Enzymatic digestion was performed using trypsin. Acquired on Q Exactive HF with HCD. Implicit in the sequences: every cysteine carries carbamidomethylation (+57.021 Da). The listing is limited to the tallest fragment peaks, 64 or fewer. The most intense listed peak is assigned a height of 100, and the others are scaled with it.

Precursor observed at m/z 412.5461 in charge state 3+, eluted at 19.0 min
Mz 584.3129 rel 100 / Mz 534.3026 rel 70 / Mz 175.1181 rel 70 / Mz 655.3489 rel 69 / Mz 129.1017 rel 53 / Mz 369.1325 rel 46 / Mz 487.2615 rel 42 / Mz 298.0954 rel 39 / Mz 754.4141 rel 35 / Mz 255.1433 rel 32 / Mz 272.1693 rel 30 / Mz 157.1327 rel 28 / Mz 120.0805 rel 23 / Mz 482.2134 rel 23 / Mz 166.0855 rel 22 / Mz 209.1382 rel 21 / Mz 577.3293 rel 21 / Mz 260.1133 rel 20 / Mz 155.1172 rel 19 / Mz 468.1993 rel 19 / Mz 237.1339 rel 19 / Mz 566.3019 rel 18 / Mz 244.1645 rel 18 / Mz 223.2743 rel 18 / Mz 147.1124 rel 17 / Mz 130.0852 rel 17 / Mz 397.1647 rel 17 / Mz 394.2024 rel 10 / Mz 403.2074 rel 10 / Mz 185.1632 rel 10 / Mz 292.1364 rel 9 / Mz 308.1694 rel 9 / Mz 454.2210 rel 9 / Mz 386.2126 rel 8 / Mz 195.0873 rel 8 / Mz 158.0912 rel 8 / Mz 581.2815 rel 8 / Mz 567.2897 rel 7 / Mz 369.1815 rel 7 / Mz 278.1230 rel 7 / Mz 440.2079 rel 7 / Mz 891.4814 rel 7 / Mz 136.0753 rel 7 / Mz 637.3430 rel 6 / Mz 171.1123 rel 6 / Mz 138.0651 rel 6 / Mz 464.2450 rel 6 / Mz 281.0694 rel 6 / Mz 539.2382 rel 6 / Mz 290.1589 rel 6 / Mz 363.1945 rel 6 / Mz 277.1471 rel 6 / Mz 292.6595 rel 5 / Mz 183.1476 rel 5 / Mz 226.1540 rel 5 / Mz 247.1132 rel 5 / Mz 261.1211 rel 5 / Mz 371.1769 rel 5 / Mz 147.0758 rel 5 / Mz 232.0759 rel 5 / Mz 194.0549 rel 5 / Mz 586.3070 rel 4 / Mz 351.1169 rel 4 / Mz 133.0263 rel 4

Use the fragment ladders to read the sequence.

The precursor has m/z 412.5461 and charge 3+, which gives a neutral mass of 1234.616 Da.

Here is the y series, read from the C-terminus and starting from water plus a proton (19.018):
y1 175.1181: +156.1003 = R
y2 272.1693: +97.0512 = P
y3 386.2126: +114.0433 = N
y4 487.2615: +101.0489 = T
y5 584.3129: +97.0514 = P
y6 655.3489: +71.0360 = A
y7 754.4141: +99.0652 = V
y8 891.4814: +137.0673 = H
MH+ - last y ion: 344.14 = residues not identified by this step

b series, N-terminal residue first, counted from a proton (1.007):
b? 482.2134: +481.2061 = residues not identified by this step
b? 581.2815: +99.0681 = V

Sequence with mass gaps: [gap 344.14]HVAPTNPR.

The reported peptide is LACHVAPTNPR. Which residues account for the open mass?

LAC(cam) accounts for the 344.14 gap (calc. 344.152).
The whole peptide comes to 1234.624 Da, against 1234.616 measured.

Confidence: 0.99
Peak assignments: a2 at 157.1327, y1-NH3 at 158.0912, internal-VA at 171.1123, y1 at 175.1181, internal-HV-CO at 209.1382, internal-AC at 232.0759, internal-HV at 237.1339, y2-NH3 at 255.1433, y2 at 272.1693, y5++ at 292.6595, internal-CH at 298.0954, internal-HVA at 308.1694, internal-ACH at 369.1325, y3-NH3 at 369.1815, y3 at 386.2126, internal-CHV at 397.1647, a4 at 454.2210, internal-ACHV at 468.1993, b4 at 482.2134, y4 at 487.2615, y5-H2O at 566.3019, y5-NH3 at 567.2897, b5 at 581.2815, y5 at 584.3129, y6-H2O at 637.3430, y6 at 655.3489, y7 at 754.4141, y8 at 891.4814